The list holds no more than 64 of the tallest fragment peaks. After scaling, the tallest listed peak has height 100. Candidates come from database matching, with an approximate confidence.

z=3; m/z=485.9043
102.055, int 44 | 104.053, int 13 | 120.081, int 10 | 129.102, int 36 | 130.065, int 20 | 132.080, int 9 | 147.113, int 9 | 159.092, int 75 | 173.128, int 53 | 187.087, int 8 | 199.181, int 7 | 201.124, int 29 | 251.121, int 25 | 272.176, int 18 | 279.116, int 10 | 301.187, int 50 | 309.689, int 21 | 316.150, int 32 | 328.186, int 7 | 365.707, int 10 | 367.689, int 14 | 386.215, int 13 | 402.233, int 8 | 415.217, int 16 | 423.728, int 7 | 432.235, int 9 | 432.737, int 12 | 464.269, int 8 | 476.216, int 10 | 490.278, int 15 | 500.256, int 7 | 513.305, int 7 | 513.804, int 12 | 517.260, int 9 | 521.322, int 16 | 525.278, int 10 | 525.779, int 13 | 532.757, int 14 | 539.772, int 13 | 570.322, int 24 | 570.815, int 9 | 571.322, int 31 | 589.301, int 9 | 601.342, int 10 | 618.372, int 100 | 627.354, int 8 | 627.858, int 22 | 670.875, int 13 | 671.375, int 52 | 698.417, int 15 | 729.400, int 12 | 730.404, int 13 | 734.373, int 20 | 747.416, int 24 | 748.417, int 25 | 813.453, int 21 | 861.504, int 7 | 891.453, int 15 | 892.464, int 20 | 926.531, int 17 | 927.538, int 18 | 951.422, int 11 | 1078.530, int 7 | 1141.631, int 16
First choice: MFILCNPHNPGGR [90%]
Elemental formula: C63H98N20O16S2
Calculated mass: 1454.6911 Da
Bond coverage: 6 of 12
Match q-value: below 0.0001
Source protein: cysteine-S-conjugate beta-lyase (Amuc_2102, B2UPN3)
Species: Akkermansia muciniphila
Order not shown by the fragments: M1-F2, C5-N6, P7-H8, P10-R13
Marked peaks:
y(4): 386.215
y(5): 500.256
y(7): 734.373
y(7)(2+): 367.689
y(9): 951.422
y(9)(2+): 476.216
y(10)(2+): 532.757
y(11)(2+): 589.301
b(2): 279.116
a(2): 251.121
imm M: 104.053
imm F: 120.081
Probably co-isolated: ISLDVLDKPATPGK/3 at m/z 485.28, with y(1) 147.113, b(2) 201.124, y(3) 301.187, y(4) 402.233, y(6) 570.322, y(7) 698.417, y(8) 813.453, y(9) 926.531

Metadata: Source species: Akkermansia muciniphila ATCC BAA-835. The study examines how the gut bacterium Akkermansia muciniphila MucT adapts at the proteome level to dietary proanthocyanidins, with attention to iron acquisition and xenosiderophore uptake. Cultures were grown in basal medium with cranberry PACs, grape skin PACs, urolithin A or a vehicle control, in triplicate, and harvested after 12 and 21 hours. Conditions of this sample: strain: MucT (ATCC BAA-835); material: cells; medium: basal medium; treatment: vehicle control; time: 21 h. Digestion was done with trypsin. Precursors were fragmented using HCD; instrument: Orbitrap Exploris 480.